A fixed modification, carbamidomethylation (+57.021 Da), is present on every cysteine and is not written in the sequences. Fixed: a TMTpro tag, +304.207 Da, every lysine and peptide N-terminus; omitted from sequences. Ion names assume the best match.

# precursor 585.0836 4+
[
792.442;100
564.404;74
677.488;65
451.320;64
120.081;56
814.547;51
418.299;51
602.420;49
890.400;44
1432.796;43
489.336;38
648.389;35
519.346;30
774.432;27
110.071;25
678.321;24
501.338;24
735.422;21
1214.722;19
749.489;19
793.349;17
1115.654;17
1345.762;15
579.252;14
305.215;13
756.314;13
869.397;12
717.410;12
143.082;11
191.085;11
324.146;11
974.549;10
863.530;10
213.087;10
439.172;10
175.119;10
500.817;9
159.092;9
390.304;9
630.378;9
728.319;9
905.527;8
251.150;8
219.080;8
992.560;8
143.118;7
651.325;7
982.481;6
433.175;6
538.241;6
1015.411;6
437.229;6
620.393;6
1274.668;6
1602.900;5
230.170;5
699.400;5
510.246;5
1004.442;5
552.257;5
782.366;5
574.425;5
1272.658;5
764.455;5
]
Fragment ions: immonium H 110.071 | immonium W 159.092 | int. SM-CO 191.085 | int. SM 219.080 | int. HL 251.150 | whole tag 305.215 | int. WH 324.146 | a_1 390.304 | b_1 418.299 | int. SMVD 433.175 | int. WHL 437.229 | int. DWH 439.172 | y_1 451.320 | y_5^2+ 500.817 | b_2-H2O 501.338 | b_2 519.346 | int. VDWH 538.241 | int. DWHL 552.257 | y_2 564.404 | a_3 620.393 | b_3-H2O 630.378 | b_3 648.389 | y_3 677.488 | b_4-H2O 717.410 | b_4 735.422 | b_5-H2O 774.432 | b_5 792.442 | y_4 814.547 | b_6 905.527 | b_7-H2O 974.549 | b_7 992.560 | y_6 1115.654 | y_7 1214.722 | y_8 1345.762 | y_9 1432.796 | y_11 1602.900
Proposed sequence: LTESGLSMVDWHLIK 99%
Mods: only the fixed ones
Monoisotopic mass: 2336.3059 Da
Precursor error: -0.3 ppm
Matched intensity: 67%
Bond coverage: 14 of 14
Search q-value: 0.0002
From protein: COX15 homolog, cytochrome c oxidase assembly protein (Yeast), isoform CRA_a (Cox15, A6JHD6)
Species: Rattus norvegicus
Observed mass: 2336.305 Da
Order taken from the database: none

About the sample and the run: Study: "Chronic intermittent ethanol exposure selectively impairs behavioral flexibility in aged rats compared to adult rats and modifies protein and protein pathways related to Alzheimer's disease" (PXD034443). The sample analysed here came from Rattus norvegicus. Experimental condition: material: hippocampus; time: aged (70 weeks old at start); tmt mix: ethanol gavage and water gavage rats; fraction: 12. Peptides were generated by digestion with trypsin. The mass spectrometer was Q Exactive HF.